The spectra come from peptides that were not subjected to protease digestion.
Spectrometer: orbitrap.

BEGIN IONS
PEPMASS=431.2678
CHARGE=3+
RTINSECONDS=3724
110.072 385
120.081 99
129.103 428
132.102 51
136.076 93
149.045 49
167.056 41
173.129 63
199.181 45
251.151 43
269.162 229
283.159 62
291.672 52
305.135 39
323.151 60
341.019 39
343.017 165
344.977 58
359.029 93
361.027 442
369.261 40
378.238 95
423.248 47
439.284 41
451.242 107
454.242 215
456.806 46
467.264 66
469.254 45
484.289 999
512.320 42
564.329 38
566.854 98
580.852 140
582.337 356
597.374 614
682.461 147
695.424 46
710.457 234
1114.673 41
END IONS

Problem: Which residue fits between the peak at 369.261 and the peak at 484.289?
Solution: The separation is 115.028, consistent with aspartate (D) at residue mass 115.027.

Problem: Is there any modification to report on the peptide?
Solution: No modifications to list.

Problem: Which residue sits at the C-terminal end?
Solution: The residue is leucine or isoleucine (L/I).

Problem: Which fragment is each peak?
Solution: 132.102 -> y1 +L; 269.162 -> y2 +H; 454.242 -> y4 +GQ; 582.337 -> y5 +K; 291.672 -> y5++; 695.424 -> y6 +I; 369.261 -> b3 +RIV; 484.289 -> b4 +D; 597.374 -> b5 +L; 710.457 -> b6 +I; 512.320 -> b9++ +KGQ; 580.852 -> b10++ +H; 251.151 -> y2-H2O; 283.159 -> y5-NH3++; 467.264 -> b4-NH3; 439.284 -> b8-H2O++; 682.461 -> a6; 451.242 -> int. KGQH; 110.072 -> Imm-H

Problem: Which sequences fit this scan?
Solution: RIVDLIKGQHL (confidence 99%)